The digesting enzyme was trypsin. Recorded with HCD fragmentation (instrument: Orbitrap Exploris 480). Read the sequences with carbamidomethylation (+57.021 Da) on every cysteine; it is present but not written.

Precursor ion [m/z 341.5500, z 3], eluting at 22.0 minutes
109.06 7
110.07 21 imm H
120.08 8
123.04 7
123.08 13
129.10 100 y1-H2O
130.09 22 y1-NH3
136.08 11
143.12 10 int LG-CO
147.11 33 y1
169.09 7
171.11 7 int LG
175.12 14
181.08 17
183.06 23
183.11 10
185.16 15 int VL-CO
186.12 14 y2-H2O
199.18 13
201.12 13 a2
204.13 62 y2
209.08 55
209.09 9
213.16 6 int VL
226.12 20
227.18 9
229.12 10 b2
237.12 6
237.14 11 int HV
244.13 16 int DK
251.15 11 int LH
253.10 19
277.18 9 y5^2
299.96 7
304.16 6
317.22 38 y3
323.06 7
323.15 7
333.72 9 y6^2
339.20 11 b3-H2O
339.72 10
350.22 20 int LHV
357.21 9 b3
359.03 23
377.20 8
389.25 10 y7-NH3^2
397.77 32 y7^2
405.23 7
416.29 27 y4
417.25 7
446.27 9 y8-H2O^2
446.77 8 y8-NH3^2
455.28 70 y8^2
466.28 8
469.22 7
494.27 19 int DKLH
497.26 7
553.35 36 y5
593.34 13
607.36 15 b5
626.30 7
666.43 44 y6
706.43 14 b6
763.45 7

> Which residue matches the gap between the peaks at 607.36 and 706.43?
The observed gap, 99.07, agrees with the residue mass of valine (V), 99.07.

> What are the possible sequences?
1. LDKLHVLGK (high, 99%)

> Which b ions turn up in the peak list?
b2, b3, b5 and b6.